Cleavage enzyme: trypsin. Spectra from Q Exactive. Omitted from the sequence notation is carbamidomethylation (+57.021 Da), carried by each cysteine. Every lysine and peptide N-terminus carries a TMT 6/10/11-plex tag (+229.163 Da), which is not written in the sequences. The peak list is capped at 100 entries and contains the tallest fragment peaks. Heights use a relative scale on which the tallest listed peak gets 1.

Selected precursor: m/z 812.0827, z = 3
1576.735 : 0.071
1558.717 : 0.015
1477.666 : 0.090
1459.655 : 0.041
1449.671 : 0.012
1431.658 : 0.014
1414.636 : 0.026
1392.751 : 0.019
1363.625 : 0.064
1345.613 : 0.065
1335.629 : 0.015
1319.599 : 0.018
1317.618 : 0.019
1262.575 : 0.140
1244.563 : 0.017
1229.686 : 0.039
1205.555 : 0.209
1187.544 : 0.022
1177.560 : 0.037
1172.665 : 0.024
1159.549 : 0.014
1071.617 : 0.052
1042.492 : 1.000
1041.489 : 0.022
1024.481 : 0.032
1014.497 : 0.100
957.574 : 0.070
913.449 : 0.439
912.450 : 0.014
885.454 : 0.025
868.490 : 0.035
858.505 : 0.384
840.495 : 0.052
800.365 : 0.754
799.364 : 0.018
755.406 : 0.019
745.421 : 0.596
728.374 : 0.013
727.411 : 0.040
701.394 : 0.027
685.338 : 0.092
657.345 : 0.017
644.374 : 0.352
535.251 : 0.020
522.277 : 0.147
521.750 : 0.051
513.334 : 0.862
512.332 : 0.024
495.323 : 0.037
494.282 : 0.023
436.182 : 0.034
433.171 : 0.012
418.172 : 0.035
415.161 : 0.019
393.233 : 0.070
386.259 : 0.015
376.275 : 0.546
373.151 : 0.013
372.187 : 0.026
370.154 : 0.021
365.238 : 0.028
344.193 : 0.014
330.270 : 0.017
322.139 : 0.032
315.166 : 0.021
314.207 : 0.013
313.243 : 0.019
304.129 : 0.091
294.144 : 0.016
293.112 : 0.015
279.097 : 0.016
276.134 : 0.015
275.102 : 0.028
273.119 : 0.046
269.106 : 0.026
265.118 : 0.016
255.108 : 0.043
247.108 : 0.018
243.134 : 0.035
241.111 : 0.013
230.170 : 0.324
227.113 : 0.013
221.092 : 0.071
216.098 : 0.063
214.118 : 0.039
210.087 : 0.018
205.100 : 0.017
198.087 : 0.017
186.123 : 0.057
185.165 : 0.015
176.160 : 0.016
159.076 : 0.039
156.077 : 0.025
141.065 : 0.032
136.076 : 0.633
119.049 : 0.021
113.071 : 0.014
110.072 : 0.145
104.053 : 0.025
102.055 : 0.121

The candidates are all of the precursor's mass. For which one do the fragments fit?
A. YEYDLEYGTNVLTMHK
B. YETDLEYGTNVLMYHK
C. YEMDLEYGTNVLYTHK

Selected: A, YEYDLEYGTNVLTMHK. Matched b and y ion counts: 21 for A, 4 for B and 4 for C.

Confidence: 99%
Fragment assignments:
102.055  immonium E
104.053  immonium M
110.072  immonium H
136.076  immonium Y
141.065  int. GT-H2O
159.076  int. GT
186.123  int. NV-CO
198.087  int. TN-H2O
214.118  int. NV
216.098  int. TN
221.092  int. YG
230.170  intact tag
241.111  int. MH-CO
243.134  int. LE
255.108  int. GTN-H2O
265.118  int. EY-CO
269.106  int. MH
273.119  int. GTN
275.102  int. EY-H2O
279.097  int. YD
293.112  int. EY
304.129  int. YGT-H2O
314.207  int. VLT
315.166  int. TNV
322.139  int. YGT
365.238  a1
370.154  int. TMH
372.187  int. GTNV
376.275  y1
393.233  b1
436.182  int. YGTN
494.282  a2
495.323  y2-H2O
513.334  y2
522.277  b2
644.374  y3
657.345  a3
685.338  b3
727.411  y4-H2O
745.421  y4
800.365  b4
840.495  y5-H2O
858.505  y5
885.454  a5
913.449  b5
957.574  y6
1014.497  a6
1024.481  b6-H2O
1042.492  b6
1071.617  y7
1172.665  y8
1177.560  a7
1187.544  b7-H2O
1205.555  b7
1229.686  y9
1244.563  b8-H2O
1262.575  b8
1335.629  a9
1345.613  b9-H2O
1363.625  b9
1392.751  y10
1449.671  a10
1459.655  b10-H2O
1477.666  b10
1558.717  b11-H2O
1576.735  b11